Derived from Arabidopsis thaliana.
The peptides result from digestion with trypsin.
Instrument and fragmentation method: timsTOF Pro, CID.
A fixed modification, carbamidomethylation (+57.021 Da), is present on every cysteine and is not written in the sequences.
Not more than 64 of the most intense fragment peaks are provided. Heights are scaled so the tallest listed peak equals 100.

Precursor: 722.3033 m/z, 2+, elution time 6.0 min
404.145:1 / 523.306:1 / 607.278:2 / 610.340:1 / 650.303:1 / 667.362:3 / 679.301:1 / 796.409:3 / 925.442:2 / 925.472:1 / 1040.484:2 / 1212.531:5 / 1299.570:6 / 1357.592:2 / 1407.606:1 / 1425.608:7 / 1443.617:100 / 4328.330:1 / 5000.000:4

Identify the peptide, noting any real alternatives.
SGSGDDEEGSYGRK
Reliability: 99%

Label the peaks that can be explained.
{"precursor": 1443.617, "y12": 1299.570, "y11": 1212.531, "y6": 667.362, "y7": 796.409, "y9": 1040.484, "y8": 925.442, "y5": 610.340, "y4": 523.306, "b5": 404.145}

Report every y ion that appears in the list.
y4, y5, y6, y7, y8, y9, y11 and y12.

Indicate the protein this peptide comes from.
Uncharacterized protein At5g39570 (At5g39570, Q9FKA5), residues 337 to 350; the same sequence is also encoded elsewhere (other genes: 1).

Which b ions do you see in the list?
b5.